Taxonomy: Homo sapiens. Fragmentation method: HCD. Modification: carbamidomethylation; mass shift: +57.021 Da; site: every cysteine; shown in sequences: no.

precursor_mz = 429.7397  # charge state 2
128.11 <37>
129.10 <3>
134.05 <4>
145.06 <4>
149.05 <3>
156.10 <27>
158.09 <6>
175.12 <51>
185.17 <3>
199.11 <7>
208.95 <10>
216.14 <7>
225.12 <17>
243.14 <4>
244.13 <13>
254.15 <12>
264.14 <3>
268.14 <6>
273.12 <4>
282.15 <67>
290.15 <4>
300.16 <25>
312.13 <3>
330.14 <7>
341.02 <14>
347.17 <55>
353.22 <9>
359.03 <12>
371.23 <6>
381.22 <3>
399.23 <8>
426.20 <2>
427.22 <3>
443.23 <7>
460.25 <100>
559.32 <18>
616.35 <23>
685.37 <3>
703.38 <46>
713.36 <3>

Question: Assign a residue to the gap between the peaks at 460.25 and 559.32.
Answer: For a gap of 99.07, the match is valine (V), with residue mass 99.07.

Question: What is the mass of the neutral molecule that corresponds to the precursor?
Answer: Neutral mass: 857.465 Da; formula: (m/z − 1.00728) × 2.

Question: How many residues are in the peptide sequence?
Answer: Length: 8 residues.

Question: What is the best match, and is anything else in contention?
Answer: (ac)-LSGVLGDR, probability 99%

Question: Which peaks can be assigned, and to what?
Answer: 128.11 [a(1)], 145.06 [int SG], 156.10 [b(1)], 158.09 [y(1)-NH3], 175.12 [y(1)], 225.12 [b(2)-H2O], 243.14 [b(2)], 244.13 [int SGV], 273.12 [y(2)-NH3], 282.15 [b(3)-H2O], 290.15 [y(2)], 300.16 [b(3)], 330.14 [y(3)-NH3], 347.17 [y(3)], 371.23 [a(4)], 381.22 [b(4)-H2O], 399.23 [b(4)], 443.23 [y(4)-NH3], 460.25 [y(4)], 559.32 [y(5)], 616.35 [y(6)], 685.37 [y(7)-H2O], 703.38 [y(7)]

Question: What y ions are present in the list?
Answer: y1, y2, y3, y4, y5, y6 and y7.

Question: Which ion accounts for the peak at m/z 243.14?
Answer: The signal at m/z 243.14 corresponds to b(2), namely the first 2 residues (LS), charge 1+.